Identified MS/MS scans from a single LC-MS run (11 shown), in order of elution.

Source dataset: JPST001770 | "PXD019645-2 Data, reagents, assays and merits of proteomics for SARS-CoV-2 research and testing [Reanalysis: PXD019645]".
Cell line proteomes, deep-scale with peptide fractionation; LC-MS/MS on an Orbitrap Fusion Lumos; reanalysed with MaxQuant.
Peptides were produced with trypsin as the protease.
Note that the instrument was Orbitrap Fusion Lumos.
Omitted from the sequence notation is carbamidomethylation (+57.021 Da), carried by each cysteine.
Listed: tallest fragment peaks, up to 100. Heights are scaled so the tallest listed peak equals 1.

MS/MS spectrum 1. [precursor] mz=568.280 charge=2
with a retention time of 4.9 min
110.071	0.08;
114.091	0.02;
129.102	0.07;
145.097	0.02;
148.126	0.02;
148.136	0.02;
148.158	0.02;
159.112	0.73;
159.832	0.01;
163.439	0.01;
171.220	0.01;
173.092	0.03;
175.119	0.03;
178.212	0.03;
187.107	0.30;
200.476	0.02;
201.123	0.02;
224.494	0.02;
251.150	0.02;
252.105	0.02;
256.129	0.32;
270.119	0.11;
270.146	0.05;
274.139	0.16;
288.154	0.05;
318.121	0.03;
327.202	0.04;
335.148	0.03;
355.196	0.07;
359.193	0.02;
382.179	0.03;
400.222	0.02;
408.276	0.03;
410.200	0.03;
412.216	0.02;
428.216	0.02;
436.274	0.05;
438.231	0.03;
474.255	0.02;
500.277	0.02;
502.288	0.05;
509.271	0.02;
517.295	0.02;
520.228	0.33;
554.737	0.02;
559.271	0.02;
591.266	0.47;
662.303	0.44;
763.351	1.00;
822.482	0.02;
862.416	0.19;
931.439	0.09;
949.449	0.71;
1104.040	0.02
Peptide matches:
1. SVSVTAAGQCR (prob. 99%)
Fragment assignments: {"145.10": "internal TA-CO", "159.11": "a2", "173.09": "internal TA", "175.12": "y1", "187.11": "b2", "201.12": "internal VT", "256.13": "b3-H2O", "270.15": "internal SVT-H2O", "274.14": "b3", "288.15": "internal SVT", "318.12": "y2-NH3", "335.15": "y2", "355.20": "b4-H2O", "359.19": "internal SVTA", "382.18": "y7^2+", "474.26": "b5", "520.23": "y4", "559.27": "p-H2O^2+", "591.27": "y5", "662.30": "y6", "763.35": "y7", "862.42": "y8", "931.44": "y9-H2O", "949.45": "y9"}

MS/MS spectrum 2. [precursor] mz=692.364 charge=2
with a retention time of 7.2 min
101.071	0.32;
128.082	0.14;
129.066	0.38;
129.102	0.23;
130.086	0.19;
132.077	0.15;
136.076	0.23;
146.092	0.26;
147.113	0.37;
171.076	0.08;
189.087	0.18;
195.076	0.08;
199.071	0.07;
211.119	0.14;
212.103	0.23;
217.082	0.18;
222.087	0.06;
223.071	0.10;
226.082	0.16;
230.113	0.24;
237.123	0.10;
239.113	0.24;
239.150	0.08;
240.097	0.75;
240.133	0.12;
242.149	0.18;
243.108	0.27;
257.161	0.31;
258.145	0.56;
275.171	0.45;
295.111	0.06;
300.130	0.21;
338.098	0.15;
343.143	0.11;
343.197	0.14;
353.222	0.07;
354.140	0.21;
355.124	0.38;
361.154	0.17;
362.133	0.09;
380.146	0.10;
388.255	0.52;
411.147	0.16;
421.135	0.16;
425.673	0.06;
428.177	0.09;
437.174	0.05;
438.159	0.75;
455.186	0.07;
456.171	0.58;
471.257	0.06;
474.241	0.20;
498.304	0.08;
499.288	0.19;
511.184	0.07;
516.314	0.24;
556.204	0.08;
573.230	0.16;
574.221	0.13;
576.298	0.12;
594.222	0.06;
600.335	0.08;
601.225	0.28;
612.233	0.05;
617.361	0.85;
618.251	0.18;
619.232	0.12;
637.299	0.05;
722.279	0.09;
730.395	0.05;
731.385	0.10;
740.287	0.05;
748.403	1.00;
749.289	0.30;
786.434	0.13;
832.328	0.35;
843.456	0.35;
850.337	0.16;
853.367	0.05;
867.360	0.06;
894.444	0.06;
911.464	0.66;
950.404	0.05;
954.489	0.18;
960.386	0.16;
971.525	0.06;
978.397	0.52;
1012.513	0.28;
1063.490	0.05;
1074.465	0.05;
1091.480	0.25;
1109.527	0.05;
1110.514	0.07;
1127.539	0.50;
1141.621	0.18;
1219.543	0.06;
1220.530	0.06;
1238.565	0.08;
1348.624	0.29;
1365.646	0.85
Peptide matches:
1. NQGLQGPLTAEQK (prob. 99%)
Fragment assignments: {"101.07": "immonium Q", "129.10": "y1-H2O", "130.09": "y1-NH3", "147.11": "y1", "226.08": "b2-NH3", "243.11": "b2", "257.16": "y2-H2O", "258.15": "y2-NH3", "275.17": "y2", "300.13": "b3", "576.30": "y5", "786.43": "y7", "843.46": "y8", "954.49": "y9-NH3", "1141.62": "y11"}

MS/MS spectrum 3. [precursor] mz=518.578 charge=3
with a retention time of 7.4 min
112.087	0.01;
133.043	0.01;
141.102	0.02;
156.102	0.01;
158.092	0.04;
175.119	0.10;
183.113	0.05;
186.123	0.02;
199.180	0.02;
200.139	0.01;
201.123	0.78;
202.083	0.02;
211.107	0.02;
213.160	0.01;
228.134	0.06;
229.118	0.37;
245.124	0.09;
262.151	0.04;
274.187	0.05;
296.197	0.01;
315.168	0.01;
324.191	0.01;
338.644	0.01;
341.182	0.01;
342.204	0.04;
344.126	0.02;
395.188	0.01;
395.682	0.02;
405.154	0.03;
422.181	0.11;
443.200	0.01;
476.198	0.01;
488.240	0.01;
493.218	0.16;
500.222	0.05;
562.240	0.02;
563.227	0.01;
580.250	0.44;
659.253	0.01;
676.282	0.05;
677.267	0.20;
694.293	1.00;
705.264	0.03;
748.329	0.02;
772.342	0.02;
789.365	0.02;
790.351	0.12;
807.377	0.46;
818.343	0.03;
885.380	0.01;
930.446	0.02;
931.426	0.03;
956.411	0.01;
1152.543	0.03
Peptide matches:
1. NVGMPVAHMESPER (prob. 90%)
Fragment assignments: {"112.09": "immonium R-NH3", "158.09": "y1-NH3", "175.12": "y1", "186.12": "a2", "395.19": "b8-NH3^2+", "443.20": "y7^2+", "488.24": "y4", "748.33": "y6", "789.37": "b8-NH3", "885.38": "y7", "956.41": "y8", "1152.54": "y10"}

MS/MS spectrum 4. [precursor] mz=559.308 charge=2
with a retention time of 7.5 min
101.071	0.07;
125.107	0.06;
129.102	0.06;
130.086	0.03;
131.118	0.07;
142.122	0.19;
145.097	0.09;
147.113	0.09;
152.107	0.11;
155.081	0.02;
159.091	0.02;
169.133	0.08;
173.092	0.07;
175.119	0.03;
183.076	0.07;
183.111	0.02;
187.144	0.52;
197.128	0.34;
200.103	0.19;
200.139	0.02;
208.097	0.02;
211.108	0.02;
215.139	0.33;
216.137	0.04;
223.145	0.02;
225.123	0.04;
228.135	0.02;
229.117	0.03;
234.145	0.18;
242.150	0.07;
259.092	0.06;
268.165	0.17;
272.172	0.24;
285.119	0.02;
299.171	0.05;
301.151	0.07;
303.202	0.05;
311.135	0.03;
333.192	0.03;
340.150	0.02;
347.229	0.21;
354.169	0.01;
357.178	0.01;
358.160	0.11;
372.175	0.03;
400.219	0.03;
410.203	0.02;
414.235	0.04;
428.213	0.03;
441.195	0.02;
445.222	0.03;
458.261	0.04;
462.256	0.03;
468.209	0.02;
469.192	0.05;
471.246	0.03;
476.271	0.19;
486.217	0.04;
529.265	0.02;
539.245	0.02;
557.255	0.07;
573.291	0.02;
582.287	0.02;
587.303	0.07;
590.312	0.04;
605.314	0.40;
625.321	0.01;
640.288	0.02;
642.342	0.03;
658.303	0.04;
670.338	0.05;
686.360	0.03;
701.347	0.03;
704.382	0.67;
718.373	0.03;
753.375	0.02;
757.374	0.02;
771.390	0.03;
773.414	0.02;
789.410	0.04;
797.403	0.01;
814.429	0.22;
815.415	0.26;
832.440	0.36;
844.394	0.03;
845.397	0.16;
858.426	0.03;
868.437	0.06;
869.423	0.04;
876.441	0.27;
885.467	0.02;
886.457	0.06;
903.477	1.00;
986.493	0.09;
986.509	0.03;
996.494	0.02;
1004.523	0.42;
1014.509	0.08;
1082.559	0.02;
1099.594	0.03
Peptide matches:
1. LTAQVEELSK (prob. 99%)
Fragment assignments: {"101.07": "immonium Q", "129.10": "y1-H2O", "130.09": "y1-NH3", "145.10": "internal TA-CO", "147.11": "y1", "155.08": "internal TA-H2O", "173.09": "internal TA", "187.14": "a2", "197.13": "b2-H2O", "200.10": "internal AQ", "200.14": "internal QV-CO", "211.11": "internal VE-H2O", "215.14": "b2", "216.14": "y2-H2O", "228.14": "internal QV", "229.12": "internal VE", "234.15": "y2", "259.09": "internal EE", "268.17": "b3-H2O", "299.17": "internal AQV", "301.15": "internal TAQ", "340.15": "internal VEE-H2O", "347.23": "y3", "357.18": "internal QVE", "358.16": "internal VEE", "372.18": "internal EEL", "400.22": "internal TAQV", "414.24": "b4", "428.21": "internal AQVE", "458.26": "y4-H2O", "471.25": "internal VEEL", "476.27": "y4", "486.22": "internal QVEE", "587.30": "y5-H2O", "605.31": "y5", "625.32": "b6-NH3", "642.34": "b6", "704.38": "y6", "753.38": "b7-H2O", "771.39": "b7", "814.43": "y7-H2O", "815.42": "y7-NH3", "832.44": "y7", "885.47": "y8-H2O", "886.46": "y8-NH3", "903.48": "y8", "986.51": "y9-H2O", "1004.52": "y9"}

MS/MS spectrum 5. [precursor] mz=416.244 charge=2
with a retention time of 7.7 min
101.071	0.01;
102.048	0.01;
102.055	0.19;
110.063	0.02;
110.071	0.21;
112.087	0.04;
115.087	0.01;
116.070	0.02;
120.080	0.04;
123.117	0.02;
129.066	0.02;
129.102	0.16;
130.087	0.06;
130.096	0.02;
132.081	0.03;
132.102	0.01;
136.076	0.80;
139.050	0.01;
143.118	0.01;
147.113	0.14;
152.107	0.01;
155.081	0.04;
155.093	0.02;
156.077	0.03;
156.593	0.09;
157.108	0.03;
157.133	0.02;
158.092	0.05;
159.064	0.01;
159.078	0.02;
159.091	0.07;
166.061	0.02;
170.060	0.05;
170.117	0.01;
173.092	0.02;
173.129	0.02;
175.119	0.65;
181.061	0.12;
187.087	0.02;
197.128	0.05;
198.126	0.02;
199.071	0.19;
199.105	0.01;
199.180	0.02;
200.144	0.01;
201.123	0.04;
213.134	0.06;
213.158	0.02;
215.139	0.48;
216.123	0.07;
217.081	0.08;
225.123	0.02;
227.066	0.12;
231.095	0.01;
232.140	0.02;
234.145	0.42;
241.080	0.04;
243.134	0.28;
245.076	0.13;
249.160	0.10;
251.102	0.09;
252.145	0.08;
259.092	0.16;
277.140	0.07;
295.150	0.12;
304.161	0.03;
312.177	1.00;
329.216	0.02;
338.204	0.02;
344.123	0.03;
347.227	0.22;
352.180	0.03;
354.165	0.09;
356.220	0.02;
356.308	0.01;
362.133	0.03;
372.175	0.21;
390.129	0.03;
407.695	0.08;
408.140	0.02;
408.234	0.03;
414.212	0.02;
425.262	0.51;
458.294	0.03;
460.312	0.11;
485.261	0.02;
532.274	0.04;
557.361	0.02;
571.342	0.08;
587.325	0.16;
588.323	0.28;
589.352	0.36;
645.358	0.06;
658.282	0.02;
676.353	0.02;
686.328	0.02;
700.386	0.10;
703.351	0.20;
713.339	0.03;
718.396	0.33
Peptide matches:
1. LEELLSK (prob. 99%)
Fragment assignments: {"102.06": "immonium E", "129.10": "y1-H2O", "130.09": "y1-NH3", "147.11": "y1", "215.14": "a2", "225.12": "b2-H2O", "234.15": "y2", "243.13": "b2", "329.22": "y3-H2O", "338.20": "internal ELL-H2O", "347.23": "y3", "354.17": "b3-H2O", "356.22": "internal ELL", "372.18": "b3", "460.31": "y4", "485.26": "b4", "571.34": "y5-H2O", "589.35": "y5", "700.39": "y6-H2O", "718.40": "y6"}

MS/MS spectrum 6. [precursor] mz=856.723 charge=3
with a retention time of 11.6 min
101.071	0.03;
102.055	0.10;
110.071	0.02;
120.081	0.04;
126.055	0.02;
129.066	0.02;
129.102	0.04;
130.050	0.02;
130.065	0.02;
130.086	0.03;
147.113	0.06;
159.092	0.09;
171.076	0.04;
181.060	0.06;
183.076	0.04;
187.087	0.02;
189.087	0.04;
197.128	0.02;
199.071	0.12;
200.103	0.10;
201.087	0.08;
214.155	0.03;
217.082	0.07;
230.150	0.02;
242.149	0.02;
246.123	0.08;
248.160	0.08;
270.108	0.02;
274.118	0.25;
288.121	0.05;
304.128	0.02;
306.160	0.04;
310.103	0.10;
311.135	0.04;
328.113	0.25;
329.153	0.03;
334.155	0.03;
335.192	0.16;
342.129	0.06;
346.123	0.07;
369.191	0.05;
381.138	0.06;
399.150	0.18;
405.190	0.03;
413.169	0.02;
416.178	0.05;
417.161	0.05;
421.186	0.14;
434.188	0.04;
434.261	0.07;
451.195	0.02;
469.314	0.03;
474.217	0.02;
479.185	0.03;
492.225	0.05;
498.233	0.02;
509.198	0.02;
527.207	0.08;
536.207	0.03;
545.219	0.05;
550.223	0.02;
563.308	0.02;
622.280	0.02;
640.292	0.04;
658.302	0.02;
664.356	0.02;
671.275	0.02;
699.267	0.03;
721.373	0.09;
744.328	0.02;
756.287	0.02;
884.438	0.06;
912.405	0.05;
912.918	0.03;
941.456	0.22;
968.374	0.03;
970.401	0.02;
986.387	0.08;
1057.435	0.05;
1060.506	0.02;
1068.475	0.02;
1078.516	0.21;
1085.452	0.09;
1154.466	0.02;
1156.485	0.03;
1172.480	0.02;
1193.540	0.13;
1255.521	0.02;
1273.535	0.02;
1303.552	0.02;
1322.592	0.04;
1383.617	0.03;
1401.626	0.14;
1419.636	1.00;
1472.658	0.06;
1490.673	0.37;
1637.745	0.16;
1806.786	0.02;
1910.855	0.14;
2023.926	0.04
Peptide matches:
1. ESEAQISWFAPEDHGYGTEVSTK (prob. 99%)
Fragment assignments: {"101.07": "immonium Q", "102.06": "a1", "110.07": "immonium H", "120.08": "immonium F", "129.10": "y1-H2O", "130.09": "y1-NH3", "147.11": "y1", "183.08": "internal EA-H2O", "189.09": "a2", "199.07": "b2-H2O", "200.10": "internal AQ", "201.09": "internal EA", "214.16": "internal QI-CO", "217.08": "b2", "230.15": "y2-H2O", "242.15": "internal QI", "246.12": "internal SW-CO", "248.16": "y2", "270.11": "internal SEA-H2O", "274.12": "internal SW", "288.12": "internal SEA", "306.16": "internal WF-CO", "328.11": "b3-H2O", "334.16": "internal WF", "335.19": "y3", "342.13": "internal PED", "346.12": "b3", "399.15": "b4-H2O", "405.19": "internal WFA", "413.17": "internal APED", "416.18": "internal SEAQ", "417.16": "b4", "421.19": "internal SWF", "434.26": "y4", "479.19": "internal PEDH", "492.23": "internal SWFA", "527.21": "b5-H2O", "536.21": "internal PEDHG", "545.22": "b5", "563.31": "y5", "640.29": "b6-H2O", "658.30": "b6", "664.36": "y6", "699.27": "internal PEDHGY", "721.37": "y7", "884.44": "y8", "941.46": "y9", "1060.51": "y10-H2O", "1078.52": "y10", "1193.54": "y11", "1322.59": "y12", "1401.63": "y13-H2O", "1419.64": "y13", "1490.67": "y14", "1637.75": "y15", "1806.79": "y16-NH3", "1910.86": "y17", "2023.93": "y18"}

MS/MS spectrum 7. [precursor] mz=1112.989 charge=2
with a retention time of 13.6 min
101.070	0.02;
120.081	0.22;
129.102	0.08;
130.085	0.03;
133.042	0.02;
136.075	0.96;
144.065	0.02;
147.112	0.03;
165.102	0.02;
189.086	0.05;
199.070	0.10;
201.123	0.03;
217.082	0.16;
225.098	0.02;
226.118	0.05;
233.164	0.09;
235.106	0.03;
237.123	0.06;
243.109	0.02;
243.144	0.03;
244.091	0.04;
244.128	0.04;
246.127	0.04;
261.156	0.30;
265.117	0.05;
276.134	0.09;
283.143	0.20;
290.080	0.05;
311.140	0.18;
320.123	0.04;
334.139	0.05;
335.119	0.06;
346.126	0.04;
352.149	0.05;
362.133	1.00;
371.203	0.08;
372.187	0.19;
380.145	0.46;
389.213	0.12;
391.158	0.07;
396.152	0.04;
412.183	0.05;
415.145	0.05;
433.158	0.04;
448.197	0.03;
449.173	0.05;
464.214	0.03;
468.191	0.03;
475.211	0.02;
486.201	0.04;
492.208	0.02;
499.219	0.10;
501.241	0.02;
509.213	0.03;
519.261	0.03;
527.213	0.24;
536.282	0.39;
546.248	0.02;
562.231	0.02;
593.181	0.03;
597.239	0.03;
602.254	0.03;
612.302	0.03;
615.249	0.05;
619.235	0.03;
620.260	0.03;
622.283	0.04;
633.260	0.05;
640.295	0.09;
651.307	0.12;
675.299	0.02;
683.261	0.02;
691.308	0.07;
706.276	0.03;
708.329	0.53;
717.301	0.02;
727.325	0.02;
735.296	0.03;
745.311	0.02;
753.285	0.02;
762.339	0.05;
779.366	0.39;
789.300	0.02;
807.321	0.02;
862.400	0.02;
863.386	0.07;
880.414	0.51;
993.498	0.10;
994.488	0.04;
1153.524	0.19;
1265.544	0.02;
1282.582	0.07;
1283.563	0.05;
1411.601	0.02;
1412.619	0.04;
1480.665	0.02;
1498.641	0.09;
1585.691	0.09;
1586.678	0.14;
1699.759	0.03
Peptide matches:
1. DTYFLSSEECITAGDFQNK (prob. 99%)
Fragment assignments: {"101.07": "immonium Q", "120.08": "immonium F", "129.10": "y1-H2O", "130.09": "y1-NH3", "133.04": "immonium C(cam)", "136.08": "immonium Y", "147.11": "y1", "189.09": "a2", "199.07": "b2-H2O", "201.12": "internal LS", "217.08": "b2", "237.12": "internal TY-CO", "243.11": "internal QN", "243.14": "y2-H2O", "244.09": "internal AGD", "244.13": "y2-NH3", "261.16": "y2", "265.12": "internal TY", "276.13": "internal FQ", "283.14": "internal YF-CO", "290.08": "internal EC", "311.14": "internal YF", "320.12": "internal GDF", "346.13": "internal SEE", "352.15": "a3", "362.13": "b3-H2O", "371.20": "y3-H2O", "372.19": "y3-NH3", "380.15": "b3", "389.21": "y3", "391.16": "internal DFQ", "412.18": "internal TYF", "433.16": "internal SSEE", "499.22": "a4", "519.26": "y4-NH3", "527.21": "b4", "536.28": "y4", "612.30": "a5", "622.28": "b5-H2O", "640.30": "b5", "651.31": "y5", "691.31": "y6-NH3", "708.33": "y6", "727.33": "b6", "762.34": "y7-NH3", "779.37": "y7", "862.40": "y8-H2O", "863.39": "y8-NH3", "880.41": "y8", "993.50": "y9", "1153.52": "y10", "1265.54": "y11-NH3", "1282.58": "y11", "1411.60": "y12", "1498.64": "y13"}

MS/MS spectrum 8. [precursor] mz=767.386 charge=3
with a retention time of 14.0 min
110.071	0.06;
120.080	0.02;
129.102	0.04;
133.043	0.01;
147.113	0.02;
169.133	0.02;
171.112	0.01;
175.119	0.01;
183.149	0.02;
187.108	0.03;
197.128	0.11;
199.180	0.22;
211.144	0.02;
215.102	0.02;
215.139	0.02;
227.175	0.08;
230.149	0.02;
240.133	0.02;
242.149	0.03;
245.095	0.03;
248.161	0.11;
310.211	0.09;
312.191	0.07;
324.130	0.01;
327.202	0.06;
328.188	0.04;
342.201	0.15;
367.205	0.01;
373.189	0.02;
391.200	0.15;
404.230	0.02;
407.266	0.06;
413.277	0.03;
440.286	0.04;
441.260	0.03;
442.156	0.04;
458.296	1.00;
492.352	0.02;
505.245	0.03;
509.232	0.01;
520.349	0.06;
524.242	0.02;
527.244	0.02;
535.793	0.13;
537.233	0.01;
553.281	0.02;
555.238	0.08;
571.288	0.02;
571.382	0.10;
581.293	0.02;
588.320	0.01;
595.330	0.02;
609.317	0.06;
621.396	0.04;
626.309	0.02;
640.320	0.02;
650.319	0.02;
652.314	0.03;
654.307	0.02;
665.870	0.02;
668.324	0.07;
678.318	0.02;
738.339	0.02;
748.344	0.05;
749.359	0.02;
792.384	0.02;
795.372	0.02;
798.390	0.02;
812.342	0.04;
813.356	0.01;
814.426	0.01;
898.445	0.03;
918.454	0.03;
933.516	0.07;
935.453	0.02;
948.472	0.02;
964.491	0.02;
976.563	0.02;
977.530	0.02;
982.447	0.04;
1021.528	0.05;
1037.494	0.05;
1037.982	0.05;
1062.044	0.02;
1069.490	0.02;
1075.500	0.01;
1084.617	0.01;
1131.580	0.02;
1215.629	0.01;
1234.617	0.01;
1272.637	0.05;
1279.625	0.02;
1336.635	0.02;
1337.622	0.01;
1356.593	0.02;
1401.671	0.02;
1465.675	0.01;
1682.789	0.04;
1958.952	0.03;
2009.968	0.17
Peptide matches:
1. LLDVLSGHEGPISGLCFNPM[Oxidation]K (prob. 99%)
Fragment assignments: {"110.07": "immonium H", "120.08": "immonium F", "129.10": "y1-H2O", "133.04": "immonium C(cam)", "147.11": "y1", "199.18": "a2", "227.18": "b2", "230.15": "y2-CH4SO", "324.13": "internal GHE", "327.20": "y3-CH4SO", "328.19": "internal LDV", "342.20": "b3", "373.19": "y3-H2O", "391.20": "y3", "505.25": "y4", "640.32": "y11^2+", "652.31": "y5", "748.34": "y6-CH4SO", "812.34": "y6", "898.45": "b17^2+", "918.45": "y8-CH4SO", "964.49": "b9", "982.45": "y8", "1021.53": "b10", "1037.49": "y19^2+", "1069.49": "y9", "1272.64": "y12-CH4SO", "1279.63": "y11", "1336.64": "y12", "1465.68": "y13", "1682.79": "y16-CH4SO", "1958.95": "y18", "2009.97": "y19-CH4SO"}

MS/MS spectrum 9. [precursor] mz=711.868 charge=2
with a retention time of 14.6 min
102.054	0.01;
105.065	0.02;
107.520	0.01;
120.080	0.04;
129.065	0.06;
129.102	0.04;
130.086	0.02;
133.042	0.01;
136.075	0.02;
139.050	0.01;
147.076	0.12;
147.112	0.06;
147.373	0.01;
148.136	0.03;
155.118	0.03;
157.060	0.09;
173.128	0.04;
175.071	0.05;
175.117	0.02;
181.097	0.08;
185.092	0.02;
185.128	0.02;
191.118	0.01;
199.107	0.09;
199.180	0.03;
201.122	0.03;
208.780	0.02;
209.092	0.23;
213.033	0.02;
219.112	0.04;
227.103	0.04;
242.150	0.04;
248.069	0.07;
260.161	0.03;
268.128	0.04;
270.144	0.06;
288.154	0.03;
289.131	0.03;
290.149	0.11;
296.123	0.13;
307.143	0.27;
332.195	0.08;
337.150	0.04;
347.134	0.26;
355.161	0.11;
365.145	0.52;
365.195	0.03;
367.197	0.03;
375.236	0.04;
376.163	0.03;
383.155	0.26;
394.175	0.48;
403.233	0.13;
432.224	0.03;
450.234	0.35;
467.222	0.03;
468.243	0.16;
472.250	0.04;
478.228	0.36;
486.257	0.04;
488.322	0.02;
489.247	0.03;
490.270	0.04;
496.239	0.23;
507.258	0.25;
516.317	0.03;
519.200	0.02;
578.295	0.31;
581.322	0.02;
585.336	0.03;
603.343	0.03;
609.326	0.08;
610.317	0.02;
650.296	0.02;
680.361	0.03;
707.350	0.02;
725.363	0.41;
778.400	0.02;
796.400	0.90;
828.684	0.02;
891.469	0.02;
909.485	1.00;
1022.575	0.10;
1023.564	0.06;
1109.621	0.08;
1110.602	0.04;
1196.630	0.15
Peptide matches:
1. EPSSIIAFALSCK (prob. 99%)
Fragment assignments: {"102.05": "a1", "120.08": "immonium F", "129.10": "y1-H2O", "130.09": "y1-NH3", "133.04": "immonium C(cam)", "147.08": "internal SS-CO", "147.11": "y1", "157.06": "internal SS-H2O", "173.13": "internal SI-CO", "175.07": "internal SS", "185.09": "internal PS", "185.13": "internal IA", "191.12": "internal AF-CO", "199.11": "a2", "201.12": "internal SI", "209.09": "b2-H2O", "219.11": "internal AF", "227.10": "b2", "248.07": "internal SC", "270.14": "internal SSI-H2O", "288.15": "internal SSI", "289.13": "y2-H2O", "290.15": "internal AFA", "296.12": "b3-H2O", "307.14": "y2", "332.20": "internal IAF", "376.16": "y3-H2O", "383.16": "b4-H2O", "394.18": "y3", "403.23": "internal IAFA", "489.25": "y4-H2O", "496.24": "b5-H2O", "507.26": "y4", "578.30": "y5", "609.33": "b6-H2O", "680.36": "b7-H2O", "707.35": "y6-H2O", "725.36": "y6", "796.40": "y7", "891.47": "y8-H2O", "909.49": "y8", "1022.58": "y9", "1196.63": "y11"}

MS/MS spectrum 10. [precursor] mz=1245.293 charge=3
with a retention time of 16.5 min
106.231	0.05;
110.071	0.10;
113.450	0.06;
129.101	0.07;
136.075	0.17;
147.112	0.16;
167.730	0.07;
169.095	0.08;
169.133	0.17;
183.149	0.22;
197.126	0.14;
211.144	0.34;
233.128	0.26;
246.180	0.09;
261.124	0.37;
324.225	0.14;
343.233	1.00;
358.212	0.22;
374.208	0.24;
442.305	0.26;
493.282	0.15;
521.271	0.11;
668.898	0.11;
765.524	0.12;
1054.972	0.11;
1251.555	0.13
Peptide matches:
1. YPLFASGSDDGSVIVCHGM[Oxidation]VYNDLLQNPLLVPVK (prob. 90%)
Fragment assignments: {"110.07": "immonium H", "129.10": "y1-H2O", "136.08": "immonium Y", "147.11": "y1", "169.13": "internal VP-CO", "183.15": "internal PL-CO", "197.13": "internal VP", "211.14": "internal PL", "233.13": "a2", "246.18": "y2", "261.12": "b2", "324.23": "internal PLL", "343.23": "y3", "358.21": "internal PLF", "374.21": "b3", "442.31": "y4", "493.28": "a4", "521.27": "b4", "765.52": "y7", "1054.97": "b20^2+"}

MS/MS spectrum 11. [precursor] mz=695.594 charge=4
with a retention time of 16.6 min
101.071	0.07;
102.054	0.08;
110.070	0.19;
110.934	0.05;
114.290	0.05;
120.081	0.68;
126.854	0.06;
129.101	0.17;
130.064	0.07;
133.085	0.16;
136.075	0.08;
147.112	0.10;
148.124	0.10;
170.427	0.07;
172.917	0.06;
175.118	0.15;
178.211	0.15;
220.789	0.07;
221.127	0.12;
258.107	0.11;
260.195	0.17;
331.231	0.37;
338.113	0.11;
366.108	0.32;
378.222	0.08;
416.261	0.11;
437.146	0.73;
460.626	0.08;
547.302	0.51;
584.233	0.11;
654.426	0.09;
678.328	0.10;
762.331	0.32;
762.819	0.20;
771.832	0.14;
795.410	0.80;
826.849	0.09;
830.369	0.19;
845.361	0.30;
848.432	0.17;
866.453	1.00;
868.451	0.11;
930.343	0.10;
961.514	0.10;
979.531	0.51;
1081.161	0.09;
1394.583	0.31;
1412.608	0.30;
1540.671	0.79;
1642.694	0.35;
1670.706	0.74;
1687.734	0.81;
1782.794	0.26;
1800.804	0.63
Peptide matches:
1. QEDKAEAMSGHIDQFLIATFMQLR (prob. 90%)
Fragment assignments: {"101.07": "a1", "102.05": "immonium E", "110.07": "immonium H", "120.08": "immonium F", "175.12": "y1", "258.11": "b2", "416.26": "y3", "547.30": "y4", "584.23": "b11-NH3^2+", "762.33": "b14-NH3^2+", "795.41": "y6", "848.43": "y7-H2O", "866.45": "y7", "961.51": "y8-H2O", "979.53": "y8", "1394.58": "b13-H2O", "1412.61": "b13", "1540.67": "b14", "1670.71": "b15-NH3", "1687.73": "b15", "1782.79": "b16-H2O", "1800.80": "b16"}